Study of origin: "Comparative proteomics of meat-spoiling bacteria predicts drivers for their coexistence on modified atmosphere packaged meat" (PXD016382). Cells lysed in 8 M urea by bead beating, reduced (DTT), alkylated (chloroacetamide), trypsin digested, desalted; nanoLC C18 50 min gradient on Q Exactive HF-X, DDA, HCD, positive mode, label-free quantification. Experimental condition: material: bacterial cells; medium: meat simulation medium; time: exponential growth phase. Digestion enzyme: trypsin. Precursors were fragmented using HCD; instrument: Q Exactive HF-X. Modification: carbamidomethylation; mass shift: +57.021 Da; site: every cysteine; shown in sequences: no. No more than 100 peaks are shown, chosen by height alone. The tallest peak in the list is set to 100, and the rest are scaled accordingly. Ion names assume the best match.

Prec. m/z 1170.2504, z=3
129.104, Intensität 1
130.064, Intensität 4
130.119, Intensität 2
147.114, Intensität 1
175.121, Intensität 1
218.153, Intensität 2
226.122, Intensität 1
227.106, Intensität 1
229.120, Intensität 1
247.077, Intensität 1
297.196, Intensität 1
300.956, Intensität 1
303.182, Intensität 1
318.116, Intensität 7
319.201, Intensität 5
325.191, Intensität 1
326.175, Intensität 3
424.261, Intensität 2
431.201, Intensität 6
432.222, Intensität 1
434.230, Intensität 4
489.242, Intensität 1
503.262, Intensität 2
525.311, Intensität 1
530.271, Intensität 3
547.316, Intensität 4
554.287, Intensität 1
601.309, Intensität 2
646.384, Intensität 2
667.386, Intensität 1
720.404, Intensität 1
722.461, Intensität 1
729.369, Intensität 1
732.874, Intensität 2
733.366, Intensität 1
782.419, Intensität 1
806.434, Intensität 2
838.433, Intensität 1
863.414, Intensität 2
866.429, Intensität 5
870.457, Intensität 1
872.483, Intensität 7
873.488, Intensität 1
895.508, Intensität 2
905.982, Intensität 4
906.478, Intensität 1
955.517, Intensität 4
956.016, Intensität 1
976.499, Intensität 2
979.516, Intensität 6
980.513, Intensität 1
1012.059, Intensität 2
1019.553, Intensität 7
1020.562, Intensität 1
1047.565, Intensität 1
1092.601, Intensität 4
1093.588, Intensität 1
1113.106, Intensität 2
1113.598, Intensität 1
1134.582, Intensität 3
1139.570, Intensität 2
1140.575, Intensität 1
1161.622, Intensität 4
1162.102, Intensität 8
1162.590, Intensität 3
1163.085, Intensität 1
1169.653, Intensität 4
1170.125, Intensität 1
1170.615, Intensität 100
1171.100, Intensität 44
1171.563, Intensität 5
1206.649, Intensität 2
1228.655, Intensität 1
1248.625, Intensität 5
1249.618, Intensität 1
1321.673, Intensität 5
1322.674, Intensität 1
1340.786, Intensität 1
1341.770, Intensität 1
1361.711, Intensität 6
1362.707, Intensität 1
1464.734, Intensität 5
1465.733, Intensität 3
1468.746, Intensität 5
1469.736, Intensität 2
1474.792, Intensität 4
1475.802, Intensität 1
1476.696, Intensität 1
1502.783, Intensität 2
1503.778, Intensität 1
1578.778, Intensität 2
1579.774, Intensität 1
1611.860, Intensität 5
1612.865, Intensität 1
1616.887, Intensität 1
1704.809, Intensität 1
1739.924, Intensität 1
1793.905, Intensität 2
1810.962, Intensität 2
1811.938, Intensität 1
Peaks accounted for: 175.121: y(1) | 226.122: b(3) | 297.196: a(4) | 303.182: y(3) | 325.191: b(4) | 424.261: b(5) | 432.222: y(4) | 503.262: y(5) | 525.311: b(6) | 667.386: b(8) | 732.874: y(13) 2+ | 782.419: b(9) | 863.414: y(8) | 895.508: b(10) | 976.499: y(9) | 1139.570: y(10) | 1140.575: y(10) isotope | 1464.734: y(13) | 1465.733: y(13) isotope | 1476.696: b(15) | 1578.778: y(14) | 1579.774: y(14) isotope | 1704.809: b(17)
Match: GPAVVTAADITYDSDVEILNPDLYICTVAEGAR
Confidence: 0.90
Not ruled out: n/a
Elemental formula: C153H242N38O54S
Theoretical neutral mass: 3507.7079 Da
Intensity explained: 10%
Bonds covered: 18 of 32
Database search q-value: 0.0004
Observed mass: 3507.729 Da
Residues the ladder does not order: G1-A3, T11-D15, V16-E17, P21-L23, C26-V28, G31-A32
Probable second peptide in the scan: DMAIVAQHLLNDFPEVLDTAK/2 at m/z 1170.61, with 147.114: y(1) | 218.153: y(2) | 247.077: b(2) | 318.116: b(3) | 319.201: y(3) | 431.201: b(4) | 434.230: y(4) | 530.271: b(5) | 547.316: y(5) | 601.309: b(6) | 646.384: y(6) | 729.369: b(7) | 866.429: b(8) | 872.483: y(8) | 979.516: b(9) | 1019.553: y(9) | 1092.601: b(10) | 1134.582: y(10) | 1206.649: b(11) | 1248.625: y(11) | 1321.673: b(12) | 1361.711: y(12) | 1468.746: b(13) | 1474.792: y(13) | 1611.860: y(14) | 1739.924: y(15) | 1793.905: b(16) | 1810.962: y(16)